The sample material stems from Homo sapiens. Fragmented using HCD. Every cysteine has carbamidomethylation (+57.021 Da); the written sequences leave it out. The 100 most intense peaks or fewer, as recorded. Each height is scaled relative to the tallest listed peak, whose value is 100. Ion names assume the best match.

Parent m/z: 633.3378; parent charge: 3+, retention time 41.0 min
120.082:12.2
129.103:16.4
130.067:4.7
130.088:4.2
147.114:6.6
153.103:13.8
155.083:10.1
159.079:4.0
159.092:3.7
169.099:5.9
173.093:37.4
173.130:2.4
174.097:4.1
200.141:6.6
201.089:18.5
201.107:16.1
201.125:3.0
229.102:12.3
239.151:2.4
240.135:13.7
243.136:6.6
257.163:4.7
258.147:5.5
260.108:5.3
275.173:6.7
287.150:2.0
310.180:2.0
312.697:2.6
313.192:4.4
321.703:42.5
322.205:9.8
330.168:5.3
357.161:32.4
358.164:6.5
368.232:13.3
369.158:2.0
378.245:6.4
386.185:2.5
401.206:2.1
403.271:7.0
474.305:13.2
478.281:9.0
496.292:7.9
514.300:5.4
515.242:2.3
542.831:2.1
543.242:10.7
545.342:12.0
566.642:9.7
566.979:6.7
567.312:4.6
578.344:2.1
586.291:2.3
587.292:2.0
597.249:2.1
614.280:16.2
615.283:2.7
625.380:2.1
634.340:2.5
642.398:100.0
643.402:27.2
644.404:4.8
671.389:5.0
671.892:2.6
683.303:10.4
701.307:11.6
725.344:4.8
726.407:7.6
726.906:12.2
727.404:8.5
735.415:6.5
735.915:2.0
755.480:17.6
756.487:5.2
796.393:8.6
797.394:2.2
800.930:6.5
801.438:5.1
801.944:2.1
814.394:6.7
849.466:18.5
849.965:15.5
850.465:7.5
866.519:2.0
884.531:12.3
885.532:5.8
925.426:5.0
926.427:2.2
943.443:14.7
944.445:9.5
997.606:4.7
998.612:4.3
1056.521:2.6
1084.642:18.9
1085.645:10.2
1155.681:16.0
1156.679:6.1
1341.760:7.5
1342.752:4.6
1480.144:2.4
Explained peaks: 642.398: y6 | 321.703: y6^2 | 173.093: a2 | 357.161: PMQ internal | 643.402: y6 13C | 1084.642: y10 | 201.089: b2 | 849.466: y15^2 | 755.480: y7 | 614.280: PMQWA internal | 201.107: PM-CO internal | 1155.681: y11 | 849.965: y15^2 13C | 240.135: PAA internal | 368.232: PAAK internal | 474.305: y4 | 884.531: y8 | 229.102: PM internal | 726.906: y13-NH3^2 | 545.342: y5 | 543.242: PMQW internal | 1085.645: y10 13C | 322.205: y6^2 13C | 566.642: y15^3 | 727.404: y13-NH3^2 13C | 726.407: y13-H2O^2 | 850.465: y15^2 13C2 | 1341.760: y12 | 403.271: y3 | 275.173: y2 | 566.979: y15^3 13C | 200.141: AK internal | 243.136: LE internal | 800.930: y14^2 | 358.164: PMQ internal 13C | 735.415: y13^2 | 378.245: y7^2 | 1156.679: y11 13C | 169.099: PA internal | 885.532: y8 13C | 258.147: y2-NH3 | 330.168: SLE internal | 260.108: MQ internal | 756.487: y7 13C | 801.438: y14^2 13C | 671.389: y12^2 | 644.404: y6 13C2 | 997.606: y9 | 257.163: y2-H2O | 567.312: y15^3 13C2 | 1342.752: y12 13C | 313.192: y6-NH3^2 | 998.612: y9 13C | 174.097: a2 13C | 159.079: AS internal | 159.092: immonium W | 201.125: SL internal | 615.283: PMQWA internal 13C | 671.892: y12^2 13C | 386.185: QWA internal | 173.130: SL-CO internal | 801.944: y14^2 13C2 | 578.344: y11^2 | 401.206: ASLE internal | 542.831: y10^2 | 625.380: y6-NH3 | 735.915: y13^2 13C | 866.519: y8-H2O
Plausible peptides:
  AEPMQWASLELPAAKKQ (prob. 0.99)
Modified residues: none; Bond coverage: 14 of 16; Measured neutral mass: 1896.992 Da; Residues the ladder does not order: A1-E2, K16-Q17